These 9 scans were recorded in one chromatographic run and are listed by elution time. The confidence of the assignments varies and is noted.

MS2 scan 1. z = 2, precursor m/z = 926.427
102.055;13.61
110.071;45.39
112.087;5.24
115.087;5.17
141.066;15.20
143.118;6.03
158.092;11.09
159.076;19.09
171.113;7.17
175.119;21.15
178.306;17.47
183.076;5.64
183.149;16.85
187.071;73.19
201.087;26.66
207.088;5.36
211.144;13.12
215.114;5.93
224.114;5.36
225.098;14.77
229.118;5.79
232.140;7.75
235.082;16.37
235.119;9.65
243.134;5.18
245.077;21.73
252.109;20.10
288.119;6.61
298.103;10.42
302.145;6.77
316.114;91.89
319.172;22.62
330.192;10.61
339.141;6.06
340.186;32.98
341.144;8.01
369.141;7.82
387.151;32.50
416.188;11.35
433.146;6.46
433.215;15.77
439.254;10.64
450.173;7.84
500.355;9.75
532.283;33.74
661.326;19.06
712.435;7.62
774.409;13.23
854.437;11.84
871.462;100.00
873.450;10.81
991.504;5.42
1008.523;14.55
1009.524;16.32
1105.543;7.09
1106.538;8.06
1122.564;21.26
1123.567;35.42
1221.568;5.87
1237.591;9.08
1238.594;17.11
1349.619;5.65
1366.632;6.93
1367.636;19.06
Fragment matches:
- y1, 175.119
- y2, 232.140
- y3, 319.172
- y4, 433.215
- y5, 532.283
- y6, 661.326
- y7, 774.409
- y8, 871.462
- y9, 1008.523
- y10, 1122.564
- y11, 1237.591
- y12, 1366.632
- b2, 187.071
- b3, 316.114
- b4, 387.151
- y1-17, 158.092
- y2-17, 215.114
- y3-17, 302.145
- y4-17, 416.188
- y8-17, 854.437
- y10-17, 1105.543
- b3-18, 298.103
- b4-18, 369.141
- a2, 159.076
- a3, 288.119
- int AV-28, 143.118
- int AV, 171.113
- int EA-18, 183.076
- int PL-28, 183.149
- int EA, 201.087
- int PL, 211.144
- int NH-28, 224.114
- int VE, 229.118
- int HP, 235.119
- int LE, 243.134
- int DE, 245.077
- int NH, 252.109
- int PLE, 340.186
- int PLEV, 439.254
- imm E, 102.055
- imm H, 110.071
- imm R-17, 112.087
- y9 iso1, 1009.524
- y10-17 iso1, 1106.538
Peptide: ADEAVEN[+0.9840]NHPLEVNSGR
Confidence: fairly confident
Other possibilities: ADEAVENN[+0.9840]HPLEVNSGR (doubtful)
Too few site-determining ions to place the modification firmly.
Modifications: deamidation on N7; Theoretical neutral mass: 1850.8395 Da; Matched intensity: 79%; Stretches of unproven order: A1-D2

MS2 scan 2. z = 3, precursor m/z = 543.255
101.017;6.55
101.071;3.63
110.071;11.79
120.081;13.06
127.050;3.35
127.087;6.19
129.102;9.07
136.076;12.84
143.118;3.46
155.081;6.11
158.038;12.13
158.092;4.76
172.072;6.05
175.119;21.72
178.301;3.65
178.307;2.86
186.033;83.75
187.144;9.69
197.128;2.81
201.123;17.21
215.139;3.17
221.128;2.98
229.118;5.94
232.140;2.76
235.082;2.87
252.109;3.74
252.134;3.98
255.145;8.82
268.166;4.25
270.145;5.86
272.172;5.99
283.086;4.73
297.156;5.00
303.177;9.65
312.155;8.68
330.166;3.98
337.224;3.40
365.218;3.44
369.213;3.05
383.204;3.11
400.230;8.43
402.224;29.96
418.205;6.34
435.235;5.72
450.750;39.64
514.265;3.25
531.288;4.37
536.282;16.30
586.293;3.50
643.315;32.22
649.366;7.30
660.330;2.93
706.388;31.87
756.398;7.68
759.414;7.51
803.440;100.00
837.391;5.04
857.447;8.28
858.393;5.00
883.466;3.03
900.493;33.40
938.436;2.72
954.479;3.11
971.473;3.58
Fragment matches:
- y1, 175.119
- y2, 232.140
- y3, 303.177
- y4, 418.205
- y5, 531.288
- y6, 660.330
- b2, 172.072
- y1-17, 158.092
- y5-17, 514.265
- y8-64, 858.393
- y9-64, 971.473
- imm H, 110.071
Peptide: GNAVNHLM[+15.9949]DELDAGR
Confidence: fairly confident
Modifications: oxidation on M8; Theoretical neutral mass: 1626.7420 Da; Matched intensity: 12%; Specificity: one end was not made by the enzyme; Stretches of unproven order: G1-N2, A3-D9

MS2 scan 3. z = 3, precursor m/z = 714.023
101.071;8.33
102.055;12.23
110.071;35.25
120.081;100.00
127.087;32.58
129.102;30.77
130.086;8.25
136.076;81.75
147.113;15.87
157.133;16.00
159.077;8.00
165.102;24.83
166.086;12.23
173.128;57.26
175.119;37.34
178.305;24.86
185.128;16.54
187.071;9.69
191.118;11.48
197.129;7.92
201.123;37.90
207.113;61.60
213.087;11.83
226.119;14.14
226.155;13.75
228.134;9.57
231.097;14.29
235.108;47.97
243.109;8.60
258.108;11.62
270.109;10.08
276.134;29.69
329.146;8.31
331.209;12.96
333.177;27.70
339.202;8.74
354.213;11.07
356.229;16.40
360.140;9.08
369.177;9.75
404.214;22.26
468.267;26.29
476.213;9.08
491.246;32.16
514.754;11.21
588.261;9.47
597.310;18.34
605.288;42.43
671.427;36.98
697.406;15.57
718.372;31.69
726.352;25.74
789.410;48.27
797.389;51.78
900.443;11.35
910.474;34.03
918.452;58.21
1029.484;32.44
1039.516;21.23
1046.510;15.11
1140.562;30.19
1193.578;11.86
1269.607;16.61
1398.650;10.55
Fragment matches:
- y1, 175.119
- y3, 331.209
- y4, 468.267
- y5, 597.310
- y6, 726.352
- y7, 797.389
- y8, 910.474
- y9, 1039.516
- y10, 1140.562
- y11, 1269.607
- y12, 1398.650
- b2, 185.128
- b3, 356.229
- b3-17, 339.202
- a2, 157.133
- int TEE, 360.140
- imm E, 102.055
- imm H, 110.071
Peptide: LAK[+43.0058]VDATEETELAEEHGVR
Confidence: fairly confident
Modifications: carbamylation on K3; Theoretical neutral mass: 2139.0444 Da; Matched intensity: 26%; Species: Scylla paramamosain; Stretches of unproven order: L1-A2, V4-T7, G17-V18

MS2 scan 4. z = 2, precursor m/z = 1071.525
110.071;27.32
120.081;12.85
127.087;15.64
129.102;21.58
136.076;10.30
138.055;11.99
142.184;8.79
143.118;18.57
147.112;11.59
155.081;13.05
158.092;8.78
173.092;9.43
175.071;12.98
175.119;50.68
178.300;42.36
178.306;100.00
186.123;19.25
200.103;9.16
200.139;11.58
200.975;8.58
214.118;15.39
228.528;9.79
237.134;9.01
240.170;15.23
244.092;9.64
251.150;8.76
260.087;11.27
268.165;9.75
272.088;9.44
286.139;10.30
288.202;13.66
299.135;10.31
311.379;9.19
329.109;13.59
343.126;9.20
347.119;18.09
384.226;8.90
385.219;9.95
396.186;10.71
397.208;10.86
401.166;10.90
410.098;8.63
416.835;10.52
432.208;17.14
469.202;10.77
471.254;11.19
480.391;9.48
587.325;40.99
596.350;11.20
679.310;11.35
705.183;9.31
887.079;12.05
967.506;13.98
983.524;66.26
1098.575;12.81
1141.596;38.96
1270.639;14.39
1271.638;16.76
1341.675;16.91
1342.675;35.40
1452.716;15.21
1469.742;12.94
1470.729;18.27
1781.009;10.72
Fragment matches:
- y1, 175.119
- y2, 288.202
- y5, 587.325
- y9, 983.524
- y11, 1141.596
- y12, 1270.639
- y13, 1341.675
- y14, 1469.742
- b2, 175.071
- b4, 347.119
- y1-17, 158.092
- y3-17, 385.219
- y14-17, 1452.716
- b3-18, 272.088
- b4-18, 329.109
- int SN[+0.9840]G, 260.087
- int PGI, 268.165
- int N[+0.9840]GI, 286.139
- int GINV, 384.226
- int PGIE, 397.208
- y12 iso1, 1271.638
Peptide: SSN[+0.9840]GINVQAEGTPGIEGQNIR
Confidence: fairly confident
Modifications: deamidation on N3; Theoretical neutral mass: 2141.0349 Da; Matched intensity: 38%; Species: Scylla paramamosain; Stretches of unproven order: N3-G4, I5-V7, G11-T12, P13-E16, G17-N19

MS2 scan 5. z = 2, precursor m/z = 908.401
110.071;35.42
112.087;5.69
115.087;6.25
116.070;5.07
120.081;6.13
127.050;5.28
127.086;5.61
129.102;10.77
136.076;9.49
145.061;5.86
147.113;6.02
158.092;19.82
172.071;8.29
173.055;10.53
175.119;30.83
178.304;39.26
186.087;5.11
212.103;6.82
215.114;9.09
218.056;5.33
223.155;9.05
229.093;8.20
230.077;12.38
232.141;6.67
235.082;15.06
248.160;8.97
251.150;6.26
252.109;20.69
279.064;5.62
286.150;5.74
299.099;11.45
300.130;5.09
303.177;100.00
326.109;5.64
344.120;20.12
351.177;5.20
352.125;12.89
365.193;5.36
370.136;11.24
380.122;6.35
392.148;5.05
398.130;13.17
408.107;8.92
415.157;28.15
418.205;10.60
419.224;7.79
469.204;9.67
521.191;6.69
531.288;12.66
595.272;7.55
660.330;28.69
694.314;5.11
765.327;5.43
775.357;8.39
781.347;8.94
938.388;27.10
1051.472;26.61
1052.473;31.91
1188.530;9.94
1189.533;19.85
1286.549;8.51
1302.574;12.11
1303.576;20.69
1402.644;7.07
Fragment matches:
- y1, 175.119
- y2, 232.141
- y3, 303.177
- y4, 418.205
- y5, 531.288
- y6, 660.330
- y7, 775.357
- y8, 938.388
- y9, 1051.472
- y10, 1188.530
- y11, 1302.574
- b2, 173.055
- b3, 230.077
- b4, 344.120
- b5, 415.157
- b8, 765.327
- y1-17, 158.092
- y2-17, 215.114
- y3-17, 286.150
- b4-18, 326.109
- b5-17, 398.130
- a2, 145.061
- int GN, 172.071
- int NA, 186.087
- int HL-28, 223.155
- int GGN, 229.093
- int HL, 251.150
- int NH, 252.109
- int M[+31.9898]D, 279.064
- int GGNA, 300.130
- int VNH, 351.177
- int NHL, 365.193
- int LM[+31.9898]D, 392.148
- int M[+31.9898]DE, 408.107
- int LM[+31.9898]DE, 521.191
- imm H, 110.071
- imm R-17, 112.087
- y9 iso1, 1052.473
Peptide: DGGNAVNHLM[+31.9898]DELDAGR
Confidence: fairly confident
Modifications: dioxidation on M10; Theoretical neutral mass: 1814.7853 Da; Matched intensity: 69%; Stretches of unproven order: D1-G2

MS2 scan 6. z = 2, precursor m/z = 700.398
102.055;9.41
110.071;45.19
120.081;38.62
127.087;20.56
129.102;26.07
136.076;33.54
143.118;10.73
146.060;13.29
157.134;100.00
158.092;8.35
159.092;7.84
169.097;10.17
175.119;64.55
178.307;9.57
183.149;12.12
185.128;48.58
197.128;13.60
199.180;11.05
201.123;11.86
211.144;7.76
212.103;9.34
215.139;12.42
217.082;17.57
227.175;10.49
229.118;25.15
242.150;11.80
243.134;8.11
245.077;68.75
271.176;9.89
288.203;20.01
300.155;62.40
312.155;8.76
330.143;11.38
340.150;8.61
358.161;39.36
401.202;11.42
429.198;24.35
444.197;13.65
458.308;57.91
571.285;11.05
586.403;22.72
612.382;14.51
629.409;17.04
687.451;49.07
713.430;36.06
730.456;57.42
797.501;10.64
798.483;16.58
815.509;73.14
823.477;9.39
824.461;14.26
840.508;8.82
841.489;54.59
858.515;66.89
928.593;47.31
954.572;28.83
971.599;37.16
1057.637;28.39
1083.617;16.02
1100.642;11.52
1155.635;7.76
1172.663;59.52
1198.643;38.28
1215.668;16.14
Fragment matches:
- y1, 175.119
- y2, 288.203
- y4, 458.308
- y5, 629.409
- y6, 730.456
- y7, 858.515
- y8, 971.599
- y9, 1100.642
- y10, 1215.668
- b2, 185.128
- b3, 300.155
- b4, 429.198
- y1-17, 158.092
- y2-17, 271.176
- y5-17, 612.382
- y6-17, 713.430
- y7-18, 840.508
- y7-17, 841.489
- y8-17, 954.572
- y9-17, 1083.617
- y10-17, 1198.643
- a2, 157.134
- a4, 401.202
- int LI-28, 199.180
- int LD-28, 201.123
- int EL-28, 215.139
- int DE-28, 217.082
- int LI, 227.175
- int LD, 229.118
- int LQ, 242.150
- int EL, 243.134
- int DE, 245.077
- int LDE-18, 340.150
- int LDE, 358.161
- imm E, 102.055
Peptide: ALDELQTK[+43.0058]GLIR
Confidence: fairly confident
Modifications: carbamylation on K8; Theoretical neutral mass: 1398.7831 Da; Matched intensity: 62%; Species: Scylla paramamosain; Stretches of unproven order: A1-L2, G9-L10

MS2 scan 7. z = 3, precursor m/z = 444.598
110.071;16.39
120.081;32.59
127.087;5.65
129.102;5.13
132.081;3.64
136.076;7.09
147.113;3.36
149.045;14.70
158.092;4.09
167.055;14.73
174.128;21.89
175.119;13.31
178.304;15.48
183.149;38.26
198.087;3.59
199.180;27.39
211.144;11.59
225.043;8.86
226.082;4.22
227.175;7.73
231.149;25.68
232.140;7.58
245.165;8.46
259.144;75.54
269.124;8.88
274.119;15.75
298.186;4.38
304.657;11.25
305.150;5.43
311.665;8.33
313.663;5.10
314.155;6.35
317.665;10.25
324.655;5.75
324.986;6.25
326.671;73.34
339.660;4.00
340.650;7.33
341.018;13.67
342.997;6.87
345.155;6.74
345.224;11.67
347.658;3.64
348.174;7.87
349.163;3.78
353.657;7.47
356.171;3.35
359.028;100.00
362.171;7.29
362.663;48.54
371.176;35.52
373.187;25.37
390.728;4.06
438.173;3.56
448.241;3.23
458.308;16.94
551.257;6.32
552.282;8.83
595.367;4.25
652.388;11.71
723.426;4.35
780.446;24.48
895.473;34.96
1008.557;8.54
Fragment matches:
- y1, 175.119
- y2, 232.140
- y3, 345.224
- y4, 458.308
- y5, 595.367
- y5^2+, 298.186
- y6, 652.388
- y7, 723.426
- y8, 780.446
- y8^2+, 390.728
- y9, 895.473
- y9^2+, 448.241
- y10, 1008.557
- b2, 211.144
- y1-17, 158.092
- a2, 183.149
- imm H, 110.071
Peptide: PILIDGAGHLLGR
Confidence: confident
Modifications: none; Theoretical neutral mass: 1330.7721 Da; Matched intensity: 23%; Species: Scylla paramamosain; Stretches of unproven order: P1-I2

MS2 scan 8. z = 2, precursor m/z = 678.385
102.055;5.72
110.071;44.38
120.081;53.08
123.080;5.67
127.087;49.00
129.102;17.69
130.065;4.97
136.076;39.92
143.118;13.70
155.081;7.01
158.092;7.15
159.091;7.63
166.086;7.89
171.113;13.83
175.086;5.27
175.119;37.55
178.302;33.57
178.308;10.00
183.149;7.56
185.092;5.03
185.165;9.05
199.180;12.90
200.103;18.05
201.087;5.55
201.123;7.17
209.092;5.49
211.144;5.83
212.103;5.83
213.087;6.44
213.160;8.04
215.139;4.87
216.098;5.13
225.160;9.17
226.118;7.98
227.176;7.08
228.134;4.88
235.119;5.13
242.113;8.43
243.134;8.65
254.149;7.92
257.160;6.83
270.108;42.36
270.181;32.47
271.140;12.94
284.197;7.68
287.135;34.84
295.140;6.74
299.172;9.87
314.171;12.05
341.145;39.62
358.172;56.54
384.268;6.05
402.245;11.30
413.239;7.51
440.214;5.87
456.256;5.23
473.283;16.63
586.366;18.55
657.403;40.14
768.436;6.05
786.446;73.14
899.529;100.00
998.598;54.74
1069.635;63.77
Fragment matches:
- y1, 175.119
- y4, 402.245
- y5, 473.283
- y6, 586.366
- y7, 657.403
- y8, 786.446
- y9, 899.529
- y10, 998.598
- y11, 1069.635
- b2, 287.135
- b3, 358.172
- y1-17, 158.092
- y2-17, 257.160
- y5-17, 456.256
- y8-18, 768.436
- b2-17, 270.108
- b3-17, 341.145
- b4-17, 440.214
- int AV-28, 143.118
- int AV, 171.113
- int VI-28, 185.165
- int AGA, 200.103
- int EA, 201.087
- int VI, 213.160
- int IE-28, 215.139
- int GAV, 228.134
- int IE, 243.134
- int AVI, 284.197
- int AGAV, 299.172
- int IEA, 314.171
- int AVIE, 413.239
- imm E, 102.055
Peptide: DK[+43.0058]AVIEAIAGAVR
Confidence: leaning
Other possibilities: [+43.0058]-DKAVIEAIAGAVR (doubtful)
Too few site-determining ions to place the modification firmly.
Species: Scylla paramamosain

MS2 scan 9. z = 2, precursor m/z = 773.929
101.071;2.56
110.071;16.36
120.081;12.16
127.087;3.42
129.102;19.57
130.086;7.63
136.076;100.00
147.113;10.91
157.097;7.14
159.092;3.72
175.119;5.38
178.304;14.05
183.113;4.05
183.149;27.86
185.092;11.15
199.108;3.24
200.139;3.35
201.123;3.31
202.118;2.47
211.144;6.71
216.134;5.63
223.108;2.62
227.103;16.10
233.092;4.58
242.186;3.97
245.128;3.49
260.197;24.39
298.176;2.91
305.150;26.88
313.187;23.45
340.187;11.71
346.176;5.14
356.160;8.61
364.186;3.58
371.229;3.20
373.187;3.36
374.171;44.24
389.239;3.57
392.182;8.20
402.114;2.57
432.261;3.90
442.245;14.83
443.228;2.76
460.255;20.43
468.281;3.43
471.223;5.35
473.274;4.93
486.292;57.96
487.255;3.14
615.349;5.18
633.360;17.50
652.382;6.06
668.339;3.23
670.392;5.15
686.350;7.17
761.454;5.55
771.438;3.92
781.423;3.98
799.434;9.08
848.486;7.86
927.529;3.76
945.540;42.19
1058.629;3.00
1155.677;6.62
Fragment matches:
- y1, 147.113
- y2, 260.197
- y3, 389.239
- y4, 486.292
- y5, 633.360
- y6, 761.454
- y7, 848.486
- y8, 945.540
- y8^2+, 473.274
- y9, 1058.629
- y10, 1155.677
- b2, 305.150
- b3, 392.182
- y1-18, 129.102
- y1-17, 130.086
- y2-18, 242.186
- y3-18, 371.229
- y4-18, 468.281
- y5-18, 615.349
- y8-18, 927.529
- b3-18, 374.171
- b4-18, 471.223
- a3, 364.186
- int SP-28, 157.097
- int PI-28, 183.149
- int SP, 185.092
- int PE-28, 199.108
- int PI, 211.144
- int SK, 216.134
- int PE, 227.103
- int FP, 245.128
- int SPI, 298.176
- int PSK, 313.187
- int PEL, 340.187
- int PSKF, 460.255
- int FPEL, 487.255
- int PIPSKF, 670.392
- int PSKFPE, 686.350
- imm F, 120.081
- imm Y, 136.076
Peptide: [+27.9949]-IYSPIPSKFPELK
Confidence: fairly confident
Modifications: formylation on the N-terminus; Theoretical neutral mass: 1545.8443 Da; Matched intensity: 81%; Species: Scylla paramamosain; Stretches of unproven order: I1-Y2

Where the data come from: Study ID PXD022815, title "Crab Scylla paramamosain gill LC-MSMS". The sample material stems from Scylla paramamosain. Protease for the digest: trypsin. Spectra from Orbitrap Fusion Lumos, fragmentation method HCD.